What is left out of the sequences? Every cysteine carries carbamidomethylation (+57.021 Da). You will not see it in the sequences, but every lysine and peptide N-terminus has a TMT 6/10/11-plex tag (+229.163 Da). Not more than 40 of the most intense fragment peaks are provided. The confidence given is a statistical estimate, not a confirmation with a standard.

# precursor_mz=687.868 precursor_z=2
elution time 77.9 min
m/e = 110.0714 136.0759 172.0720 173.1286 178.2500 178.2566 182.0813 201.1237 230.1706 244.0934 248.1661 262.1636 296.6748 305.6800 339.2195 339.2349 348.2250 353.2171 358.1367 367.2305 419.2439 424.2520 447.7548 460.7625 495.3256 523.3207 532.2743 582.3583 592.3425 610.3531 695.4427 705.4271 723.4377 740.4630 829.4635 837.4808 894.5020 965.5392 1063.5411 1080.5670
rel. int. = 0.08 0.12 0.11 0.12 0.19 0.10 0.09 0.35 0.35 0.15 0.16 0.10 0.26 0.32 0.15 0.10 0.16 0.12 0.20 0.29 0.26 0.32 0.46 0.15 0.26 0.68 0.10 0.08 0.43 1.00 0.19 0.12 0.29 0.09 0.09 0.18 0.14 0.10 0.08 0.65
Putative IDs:
#1 HGVSINGADIY [99%]
Modifications: only the fixed ones
Chemical formula: C58[13C]4H96N15[15N]O19
Calculated monoisotopic mass: 1373.7142 Da
Matched intensity: 81%
Cleavages seen: 10 of 10
Neutral mass: 1373.721 Da
Identified fragments:
610.3531  b(4)
523.3207  b(3)
1080.5670  b(9)
447.7548  b(7)++
592.3425  b(4)-H2O
230.1706  cleaved tag
201.1237  internal-SI
424.2520  b(2)
367.2305  b(1)
723.4377  b(5)
495.3256  a(3)
419.2439  b(6)++
358.1367  internal-NGAD
695.4427  a(5)
837.4808  b(6)
244.0934  internal-GAD
894.5020  b(7)
705.4271  b(5)-H2O
136.0759  imm. Y
353.2171  b(5)-H2O++
173.1286  internal-SI-CO
172.0720  internal-NG
339.2349  a(1)
965.5392  b(8)
532.2743  b(9)-NH3++
182.0813  y(1)
582.3583  a(4)
1063.5411  b(9)-NH3
110.0714  imm. H

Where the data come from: Biological source: Desulfitobacterium hafniense DCB-2. Cleavage enzyme: trypsin. Measured on Orbitrap Fusion Lumos (HCD).